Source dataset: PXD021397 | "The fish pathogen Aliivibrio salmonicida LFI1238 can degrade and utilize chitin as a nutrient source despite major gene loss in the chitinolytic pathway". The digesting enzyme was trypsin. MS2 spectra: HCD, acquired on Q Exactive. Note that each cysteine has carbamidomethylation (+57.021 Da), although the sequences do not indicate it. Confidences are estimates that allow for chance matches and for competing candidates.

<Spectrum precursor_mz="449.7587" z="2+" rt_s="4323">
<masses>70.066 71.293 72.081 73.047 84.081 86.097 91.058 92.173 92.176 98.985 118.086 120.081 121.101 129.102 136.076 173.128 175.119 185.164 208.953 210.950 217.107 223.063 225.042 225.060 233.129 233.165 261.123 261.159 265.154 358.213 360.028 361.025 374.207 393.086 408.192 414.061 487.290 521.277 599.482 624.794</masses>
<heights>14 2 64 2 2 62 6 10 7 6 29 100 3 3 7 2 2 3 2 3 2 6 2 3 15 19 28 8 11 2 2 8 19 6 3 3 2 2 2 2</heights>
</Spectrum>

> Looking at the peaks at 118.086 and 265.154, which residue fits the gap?
The gap comes to 147.068. The residue that fits is phenylalanine (F), residue mass 147.068.

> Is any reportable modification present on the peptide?
No.

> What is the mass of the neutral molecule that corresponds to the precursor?
That works out to 897.503 Da: (m/z − 1.00728) × 2.

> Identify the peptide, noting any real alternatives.
LFPYLFV
Reliability: very high

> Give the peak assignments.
{"imm F": 120.081, "imm V": 72.081, "imm L/I": 86.097, "y1": 118.086, "int(PY)": 261.123, "int(PYL)": 374.207, "a2": 233.165, "int(PY-CO)": 233.129, "imm P": 70.066, "y2": 265.154, "b2": 261.159, "imm Y": 136.076, "int(FPY)": 408.192, "b4": 521.277, "b3": 358.213}

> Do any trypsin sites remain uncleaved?
No missed cleavages.

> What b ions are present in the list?
b2, b3 and b4.

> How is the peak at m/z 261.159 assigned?
The ion b2 accounts for m/z 261.159: the first 2 residues (LF), charge 1+.